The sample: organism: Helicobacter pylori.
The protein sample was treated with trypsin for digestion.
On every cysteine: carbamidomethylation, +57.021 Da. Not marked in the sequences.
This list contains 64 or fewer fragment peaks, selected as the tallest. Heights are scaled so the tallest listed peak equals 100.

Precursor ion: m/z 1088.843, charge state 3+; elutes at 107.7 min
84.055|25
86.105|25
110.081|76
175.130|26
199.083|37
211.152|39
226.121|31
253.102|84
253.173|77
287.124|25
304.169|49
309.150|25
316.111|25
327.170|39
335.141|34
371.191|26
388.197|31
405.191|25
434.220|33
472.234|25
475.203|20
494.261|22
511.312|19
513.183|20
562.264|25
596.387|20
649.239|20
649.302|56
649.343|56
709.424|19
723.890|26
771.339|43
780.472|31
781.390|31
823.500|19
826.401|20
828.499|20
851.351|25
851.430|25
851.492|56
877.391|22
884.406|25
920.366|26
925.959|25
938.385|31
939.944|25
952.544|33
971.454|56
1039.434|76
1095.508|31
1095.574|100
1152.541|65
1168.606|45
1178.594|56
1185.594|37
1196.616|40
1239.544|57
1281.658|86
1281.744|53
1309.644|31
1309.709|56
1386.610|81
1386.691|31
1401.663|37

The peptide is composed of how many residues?
Length: 30 residues.

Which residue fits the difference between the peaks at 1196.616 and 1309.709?
The residue mass of leucine or isoleucine (L/I) is 113.084, which matches the gap of 113.093.

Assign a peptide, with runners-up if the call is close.
IRPQTIAAEDTLHDM(+15.99)GIFSITSSDSQAMGR
P(correct): 99%

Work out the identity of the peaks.
434.220 [y4]; 562.264 [y5]; 649.302 [y6]; 851.351 [y8]; 938.385 [y9]; 1039.434 [y10]; 1152.541 [y11]; 1239.544 [y12]; 1386.610 [y13]; 709.424 [b6]; 780.472 [b7]; 851.492 [b8]; 1095.574 [b10]; 1196.616 [b11]; 1309.709 [b12]; 723.890 [b13++]; 781.390 [b14++]; 939.944 [b17++]; 920.366 [y9-H2O]; 253.173 [b2-NH3]; 1178.594 [b11-H2O]; 823.500 [a8]; 1168.606 [a11]; 316.111 [internal AED]

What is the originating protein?
Urease subunit beta (ureB, P69996, Helicobacter pylori), residues 339 to 368.